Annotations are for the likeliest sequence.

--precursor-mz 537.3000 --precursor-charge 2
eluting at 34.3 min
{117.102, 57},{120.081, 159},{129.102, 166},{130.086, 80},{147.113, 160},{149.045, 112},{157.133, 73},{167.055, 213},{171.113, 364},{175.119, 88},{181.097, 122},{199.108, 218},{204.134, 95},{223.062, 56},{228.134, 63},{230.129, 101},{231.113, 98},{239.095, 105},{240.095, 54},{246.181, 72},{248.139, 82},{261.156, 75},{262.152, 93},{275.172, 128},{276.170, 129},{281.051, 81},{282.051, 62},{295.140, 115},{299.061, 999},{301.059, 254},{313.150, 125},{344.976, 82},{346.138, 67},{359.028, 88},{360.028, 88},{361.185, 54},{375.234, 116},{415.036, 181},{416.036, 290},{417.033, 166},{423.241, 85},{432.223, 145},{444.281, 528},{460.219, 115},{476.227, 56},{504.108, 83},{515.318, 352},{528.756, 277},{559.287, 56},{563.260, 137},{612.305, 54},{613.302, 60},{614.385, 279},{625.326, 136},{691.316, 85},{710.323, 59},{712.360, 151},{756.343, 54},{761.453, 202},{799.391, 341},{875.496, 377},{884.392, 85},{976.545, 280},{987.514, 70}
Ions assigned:
147.113 → y1 +K
246.181 → y2 +V
444.281 → y4 +PT
515.318 → y5 +A
614.385 → y6 +V
761.453 → y7 +F
875.496 → y8 +N
976.545 → y9 +T
199.108 → b2 +PT
313.150 → b3 +N
460.219 → b4 +F
559.287 → b5 +V
129.102 → y1-H2O
130.086 → y1-NH3
181.097 → b2-H2O
295.140 → b3-H2O
613.302 → b6-NH3
171.113 → a2
432.223 → a4
361.185 → internal NFV
120.081 → imm F
Peptide: PTNFVAPTVK
Posterior probability: 90%
PTMs: none
Formula: C50H80N12O14
Theoretical neutral mass: 1072.5917 Da
Error: -5.8 ppm
Matched intensity: 41%
Cleavages seen: 8 of 9
Protein match: Protein Daple (CCDC88C, Q9P219)
Taxon: Homo sapiens
Measured neutral mass: 1072.585 Da
Residues the ladder does not order: P7-T8

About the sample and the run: Material from Homo sapiens was analysed. Ions fragmented via HCD.